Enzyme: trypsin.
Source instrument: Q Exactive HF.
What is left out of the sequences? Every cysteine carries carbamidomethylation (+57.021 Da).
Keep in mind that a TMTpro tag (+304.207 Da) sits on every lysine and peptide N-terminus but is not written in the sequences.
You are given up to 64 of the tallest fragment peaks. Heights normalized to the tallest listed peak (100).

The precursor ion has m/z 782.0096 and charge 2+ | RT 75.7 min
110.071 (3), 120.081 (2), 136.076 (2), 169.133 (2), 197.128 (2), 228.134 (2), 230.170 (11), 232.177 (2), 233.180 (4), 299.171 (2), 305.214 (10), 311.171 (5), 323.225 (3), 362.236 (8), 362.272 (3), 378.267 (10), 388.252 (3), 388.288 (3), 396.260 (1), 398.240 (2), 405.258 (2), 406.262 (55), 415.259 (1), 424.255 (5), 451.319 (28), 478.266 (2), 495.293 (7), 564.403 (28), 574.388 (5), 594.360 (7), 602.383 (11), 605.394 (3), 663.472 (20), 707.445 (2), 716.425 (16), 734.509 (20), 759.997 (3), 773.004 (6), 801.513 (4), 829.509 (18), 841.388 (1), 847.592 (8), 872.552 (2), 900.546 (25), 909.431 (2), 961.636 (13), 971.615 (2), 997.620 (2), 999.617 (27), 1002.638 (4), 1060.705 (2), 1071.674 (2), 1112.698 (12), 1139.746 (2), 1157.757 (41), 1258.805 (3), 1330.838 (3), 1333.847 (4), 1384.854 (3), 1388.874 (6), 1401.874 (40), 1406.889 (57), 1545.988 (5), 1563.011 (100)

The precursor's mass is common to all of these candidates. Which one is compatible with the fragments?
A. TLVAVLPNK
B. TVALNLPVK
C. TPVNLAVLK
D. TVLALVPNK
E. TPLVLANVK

The answer is C. b and y ion matches: 5 for A, 4 for B, 15 for C, 4 for D and 5 for E.

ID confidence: firm, 99%
Fragment annotation: y1 = 451.319, y2 = 564.403, y3 = 663.472, y4 = 734.509, y5 = 847.592, y6 = 961.636, y7 = 1060.705, y8 = 1157.757, b1 = 406.262, b3 = 602.383, b4 = 716.425, b5 = 829.509, b6 = 900.546, b7 = 999.617, b8 = 1112.698, a1 = 378.267, a3 = 574.388, a5 = 801.513, a6 = 872.552, a7 = 971.615, precursor-18^2+ = 773.004, precursor = 1563.011, internal-PV-28 = 169.133, internal-PV = 197.128, internal-NL = 228.134, internal-NLA = 299.171, internal-PVN = 311.171, internal-VNLA = 398.240, internal-PVNL = 424.255, internal-PVNLA = 495.293, internal-PVNLAV = 594.360, intact tag = 305.214